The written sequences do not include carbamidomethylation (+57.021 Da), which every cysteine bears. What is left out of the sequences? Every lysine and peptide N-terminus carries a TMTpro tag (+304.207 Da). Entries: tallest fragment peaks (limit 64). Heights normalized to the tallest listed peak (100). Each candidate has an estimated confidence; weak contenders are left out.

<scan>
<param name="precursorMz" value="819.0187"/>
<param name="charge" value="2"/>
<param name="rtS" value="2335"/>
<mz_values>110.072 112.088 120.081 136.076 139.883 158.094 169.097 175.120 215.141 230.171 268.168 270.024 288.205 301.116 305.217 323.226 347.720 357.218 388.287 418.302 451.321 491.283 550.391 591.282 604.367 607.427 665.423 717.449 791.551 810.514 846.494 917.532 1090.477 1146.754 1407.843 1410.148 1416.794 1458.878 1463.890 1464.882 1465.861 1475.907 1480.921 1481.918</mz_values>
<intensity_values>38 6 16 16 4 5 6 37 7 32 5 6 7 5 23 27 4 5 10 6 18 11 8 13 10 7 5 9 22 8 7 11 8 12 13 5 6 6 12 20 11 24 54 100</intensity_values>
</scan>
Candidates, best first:
* GELLEAIKR | 99%
PTMs: only the fixed ones
Formula: C61[13C]14H131N15[15N]4O20
Calculated monoisotopic mass: 1636.0169 Da
Cleavages seen: 7 of 8
Precursor neutral mass: 1636.023 Da
Order taken from the database: G1-E2
Fragment assignments: imm(R-NH3) at 112.09, y1-NH3 at 158.09, y1 at 175.12, whole tag at 305.22, b2 at 491.28, b3 at 604.37, y2 at 607.43, b4 at 717.45, y4 at 791.55, precursor-NH3^2+ at 810.51, b5 at 846.49, b6 at 917.53, y7 at 1146.75

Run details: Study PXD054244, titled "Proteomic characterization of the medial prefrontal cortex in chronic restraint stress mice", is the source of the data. The sample was prepared from Mus musculus. The sample was digested using trypsin. The instrument used was Orbitrap Fusion Lumos.